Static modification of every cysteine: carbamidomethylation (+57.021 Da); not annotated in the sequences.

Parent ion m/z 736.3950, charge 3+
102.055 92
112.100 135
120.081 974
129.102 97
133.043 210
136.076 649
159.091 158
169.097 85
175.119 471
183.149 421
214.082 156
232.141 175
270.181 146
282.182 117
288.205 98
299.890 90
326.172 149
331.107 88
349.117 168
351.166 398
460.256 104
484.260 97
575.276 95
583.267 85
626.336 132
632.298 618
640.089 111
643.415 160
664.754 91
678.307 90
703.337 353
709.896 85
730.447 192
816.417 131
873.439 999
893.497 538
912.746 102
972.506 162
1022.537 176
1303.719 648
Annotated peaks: 175.119 (y1), 288.205 (y2), 643.415 (y5), 730.447 (y6), 893.497 (y7), 1022.537 (y8), 1303.719 (y11), 575.276 (b6), 214.082 (b3-H2O), 169.097 (internal PA), 282.182 (internal PAL), 326.172 (internal PID), 102.055 (immonium E), 120.081 (immonium F), 136.076 (immonium Y)
Possible sequences: {"SSGFVPIDTPALEYSEILLR": 0.90}
Modifications: none
Chemical formula: C101H159N23O32
Mass error: +5.0 ppm
Intensity explained: 47%
Bonds covered: 8 of 19
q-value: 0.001
Protein match: Histidine--tRNA ligase (hisS, S5ZN09)
Protein positions: 37-56
Neutral mass: 2206.163 Da
Residues the ladder does not order: S1-P6, I7-T9, P10-L12, E16-L18

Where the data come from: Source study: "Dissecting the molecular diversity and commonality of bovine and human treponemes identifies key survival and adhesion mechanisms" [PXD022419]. Recorded for this sample: organism: Treponema pedis; material: cell pellet. The digesting enzyme was trypsin. The experiment used Q Exactive as its mass spectrometer.